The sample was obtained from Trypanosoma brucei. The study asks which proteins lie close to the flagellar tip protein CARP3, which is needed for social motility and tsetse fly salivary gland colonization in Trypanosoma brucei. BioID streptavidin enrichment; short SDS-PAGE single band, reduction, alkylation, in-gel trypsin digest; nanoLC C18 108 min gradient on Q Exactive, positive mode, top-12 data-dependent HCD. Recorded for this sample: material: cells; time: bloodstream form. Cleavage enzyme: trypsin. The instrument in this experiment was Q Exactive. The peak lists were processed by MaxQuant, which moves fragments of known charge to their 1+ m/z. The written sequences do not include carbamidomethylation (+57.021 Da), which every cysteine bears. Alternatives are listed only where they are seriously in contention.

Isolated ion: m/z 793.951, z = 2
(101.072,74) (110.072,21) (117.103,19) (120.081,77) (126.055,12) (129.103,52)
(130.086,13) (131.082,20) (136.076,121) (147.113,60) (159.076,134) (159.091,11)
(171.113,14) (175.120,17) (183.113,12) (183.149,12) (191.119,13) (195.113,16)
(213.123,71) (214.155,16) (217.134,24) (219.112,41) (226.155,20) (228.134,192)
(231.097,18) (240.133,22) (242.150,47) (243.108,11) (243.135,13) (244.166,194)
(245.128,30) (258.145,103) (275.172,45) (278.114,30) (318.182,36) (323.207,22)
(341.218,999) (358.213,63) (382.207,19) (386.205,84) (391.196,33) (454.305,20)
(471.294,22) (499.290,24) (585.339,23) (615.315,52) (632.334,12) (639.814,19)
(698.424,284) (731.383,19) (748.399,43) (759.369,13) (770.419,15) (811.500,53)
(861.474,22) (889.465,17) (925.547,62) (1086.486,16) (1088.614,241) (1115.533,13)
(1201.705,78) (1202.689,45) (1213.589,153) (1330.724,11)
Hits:
1. SAVQLYNLPFLPPK (very high, 99%)
Molecular formula: C77H119N17O19; Calculated mass: 1585.8868 Da; Explained intensity: 80%; Bond coverage: 11 of 13; Protein match: Eukaryotic translation initiation factor 3 subunit I (Tb11.01.1370, Q383W8); Organism: Trypanosoma brucei; Precursor neutral mass: 1585.887 Da; Order taken from the database: S1-A2, P9-F10
Peak labels:
mz,ion
341.218,y_3
698.424,y_6
1088.614,y_9
244.166,y_2
228.134,int. VQ
159.076,b_2
136.076,Y immonium
258.145,b_3
386.205,b_4
1201.705,y_10
120.081,F immonium
101.072,Q immonium
358.213,int. LPF
925.547,y_8
147.113,y_1
811.500,y_7
129.103,y_1-H2O
242.150,int. QL
391.196,int. LYN
278.114,int. YN
245.128,int. PF
217.134,int. PF-CO
499.290,b_5
323.207,y_3-H2O
471.294,a_5
240.133,b_3-H2O
131.082,a_2
454.305,y_4
226.155,y_2-H2O
195.113,int. PP
214.155,int. QL-CO
171.113,int. AV
759.369,b_7-NH3
130.086,y_1-NH3